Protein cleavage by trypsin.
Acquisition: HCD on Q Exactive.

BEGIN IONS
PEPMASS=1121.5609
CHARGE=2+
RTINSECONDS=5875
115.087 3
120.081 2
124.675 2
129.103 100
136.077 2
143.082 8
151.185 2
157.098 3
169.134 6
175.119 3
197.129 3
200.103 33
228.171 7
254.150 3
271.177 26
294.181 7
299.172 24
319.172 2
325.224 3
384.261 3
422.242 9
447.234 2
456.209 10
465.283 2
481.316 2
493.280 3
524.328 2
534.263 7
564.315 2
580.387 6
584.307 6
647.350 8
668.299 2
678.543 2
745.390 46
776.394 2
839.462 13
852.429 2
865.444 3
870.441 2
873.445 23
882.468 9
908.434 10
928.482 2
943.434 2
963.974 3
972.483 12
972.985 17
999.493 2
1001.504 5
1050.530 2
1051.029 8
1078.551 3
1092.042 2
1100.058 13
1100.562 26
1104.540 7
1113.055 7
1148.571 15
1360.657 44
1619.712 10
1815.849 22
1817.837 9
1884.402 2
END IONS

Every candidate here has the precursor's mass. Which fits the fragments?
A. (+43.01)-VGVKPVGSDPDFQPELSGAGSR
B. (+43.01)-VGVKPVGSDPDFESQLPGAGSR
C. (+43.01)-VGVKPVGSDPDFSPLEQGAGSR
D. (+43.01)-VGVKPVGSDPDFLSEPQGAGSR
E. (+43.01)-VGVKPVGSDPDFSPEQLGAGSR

(+43.01)-VGVKPVGSDPDFQPELSGAGSR, choice A. Matched fragment ions of the b and y series: 20 for A, 16 for B, 16 for C, 16 for D and 16 for E.

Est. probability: 85%
Annotation:
| m/z | ion |
|---|---|
| 115.09 | a1 |
| 120.08 | F immonium |
| 129.10 | GV-CO internal |
| 143.08 | b1 |
| 157.10 | GV internal |
| 169.13 | PV-CO internal |
| 175.12 | y1 |
| 197.13 | PV internal |
| 200.10 | b2 |
| 228.17 | VK internal |
| 254.15 | PVG internal |
| 271.18 | a3 |
| 299.17 | b3 |
| 319.17 | y3 |
| 325.22 | VKP internal |
| 447.23 | y5 |
| 456.21 | PVGSD internal |
| 524.33 | b5 |
| 534.26 | y6 |
| 647.35 | y7 |
| 776.39 | y8 |
| 865.44 | b9-NH3 |
| 873.45 | y9 |
| 882.47 | b9 |
| 908.43 | y18++ |
| 963.97 | y19-NH3++ |
| 972.48 | y19++ |
| 972.99 | y19++ iso1 |
| 1001.50 | y10 |
| 1050.53 | y21++ |
| 1113.06 | precursor-NH3++ |
| 1148.57 | y11 |
| 1360.66 | y13 |
| 1619.71 | y16 |
| 1815.85 | y18 |